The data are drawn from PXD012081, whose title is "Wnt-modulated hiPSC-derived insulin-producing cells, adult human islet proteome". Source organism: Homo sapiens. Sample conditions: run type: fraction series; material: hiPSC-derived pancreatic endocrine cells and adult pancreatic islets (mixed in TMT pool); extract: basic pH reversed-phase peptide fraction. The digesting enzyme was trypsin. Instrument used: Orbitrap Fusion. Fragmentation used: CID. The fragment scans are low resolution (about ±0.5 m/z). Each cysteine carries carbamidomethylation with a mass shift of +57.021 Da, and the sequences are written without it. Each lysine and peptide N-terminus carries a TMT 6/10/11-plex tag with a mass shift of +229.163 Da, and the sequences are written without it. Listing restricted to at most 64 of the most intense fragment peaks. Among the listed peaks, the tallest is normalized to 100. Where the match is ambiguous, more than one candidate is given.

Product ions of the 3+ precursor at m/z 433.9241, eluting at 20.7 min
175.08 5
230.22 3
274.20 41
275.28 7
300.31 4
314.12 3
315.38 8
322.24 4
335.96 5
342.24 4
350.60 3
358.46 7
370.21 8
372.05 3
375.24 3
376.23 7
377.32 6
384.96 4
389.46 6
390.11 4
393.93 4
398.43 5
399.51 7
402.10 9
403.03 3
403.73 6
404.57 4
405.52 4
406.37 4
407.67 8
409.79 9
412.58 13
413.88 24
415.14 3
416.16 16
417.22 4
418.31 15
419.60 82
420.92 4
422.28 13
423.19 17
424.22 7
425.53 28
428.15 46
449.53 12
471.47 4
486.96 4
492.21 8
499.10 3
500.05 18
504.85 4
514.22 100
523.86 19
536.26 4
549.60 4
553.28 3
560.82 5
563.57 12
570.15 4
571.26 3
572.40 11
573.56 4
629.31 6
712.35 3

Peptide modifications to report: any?
None to report.

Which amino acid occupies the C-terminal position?
It is arginine (R).

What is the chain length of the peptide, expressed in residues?
Residue count: 9.

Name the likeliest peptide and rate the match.
* RIATPEEVR (0.95)

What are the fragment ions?
514.22 -> b7(2+) | 428.15 -> precursor-H2O(3+) | 274.20 -> y2 | 449.53 -> b6(2+) | 563.57 -> b8(2+) | 629.31 -> y5 | 175.08 -> y1

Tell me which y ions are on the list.
y1, y2 and y5.

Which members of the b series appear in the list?
b6, b7 and b8.

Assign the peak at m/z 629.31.
You are looking at y5 at m/z 629.31, which corresponds to the last 5 residues (PEEVR), charge 1+.